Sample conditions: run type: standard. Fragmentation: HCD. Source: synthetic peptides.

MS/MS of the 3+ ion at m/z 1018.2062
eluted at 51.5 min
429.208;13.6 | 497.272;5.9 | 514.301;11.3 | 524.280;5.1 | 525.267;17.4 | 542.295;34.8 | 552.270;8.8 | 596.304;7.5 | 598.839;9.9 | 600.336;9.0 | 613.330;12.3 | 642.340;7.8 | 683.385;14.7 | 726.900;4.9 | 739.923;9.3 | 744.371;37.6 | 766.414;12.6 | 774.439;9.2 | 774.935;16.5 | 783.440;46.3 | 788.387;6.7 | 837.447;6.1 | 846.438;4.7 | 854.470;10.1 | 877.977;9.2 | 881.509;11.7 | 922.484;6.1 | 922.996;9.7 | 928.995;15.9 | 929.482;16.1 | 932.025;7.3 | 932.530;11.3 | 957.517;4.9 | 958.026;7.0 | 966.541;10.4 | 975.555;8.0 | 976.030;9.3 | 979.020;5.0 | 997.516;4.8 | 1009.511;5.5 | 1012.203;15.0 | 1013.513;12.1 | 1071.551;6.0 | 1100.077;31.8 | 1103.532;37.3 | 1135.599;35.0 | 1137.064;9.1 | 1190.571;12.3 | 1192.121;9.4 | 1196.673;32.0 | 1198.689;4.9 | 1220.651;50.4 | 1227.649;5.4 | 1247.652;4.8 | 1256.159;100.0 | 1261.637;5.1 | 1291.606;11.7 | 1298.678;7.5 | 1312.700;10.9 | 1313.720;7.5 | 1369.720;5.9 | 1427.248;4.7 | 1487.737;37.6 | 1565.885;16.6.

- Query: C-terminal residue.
  Arginine, written R.

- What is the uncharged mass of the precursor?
  Subtract 1.00728 from the m/z and multiply the result by 3: 3051.597 Da.

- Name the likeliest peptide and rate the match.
  SLNNIAGLAGNALRLSPVTSPYNSPC(cam)PLR
ID confidence: confident

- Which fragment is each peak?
  642.340 y5, 1103.532 y9, 552.270 y9 2+, 1190.571 y10, 1291.606 y11, 1487.737 y13, 744.371 y13 2+, 922.484 y16 2+, 979.020 y17 2+, 1071.551 y19 2+, 1100.077 y20 2+, 1135.599 y21 2+, 1192.121 y22 2+, 1220.651 y23 2+, 1256.159 y24 2+, 1312.700 y25 2+, 1369.720 y26 2+, 429.208 b4, 542.295 b5, 613.330 b6, 783.440 b8, 854.470 b9, 683.385 b14 2+, 739.923 b15 2+, 1565.885 b16, 881.509 b18 2+, 932.025 b19 2+, 975.555 b20 2+, 1247.652 y24-NH3 2+, 524.280 b5-H2O, 525.267 b5-NH3, 596.304 b6-NH3, 766.414 b8-NH3, 837.447 b9-NH3, 774.439 b16-H2O 2+, 774.935 b16-NH3 2+, 966.541 b20-H2O 2+, 514.301 a5, 1012.203 prec-H2O 3+, 932.530 b19 2+ M+1

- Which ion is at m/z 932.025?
  m/z 932.025 is due to b19 2+, that is, the first 19 residues (SLNNIAGLAGNALRLSPVT), charge 2+.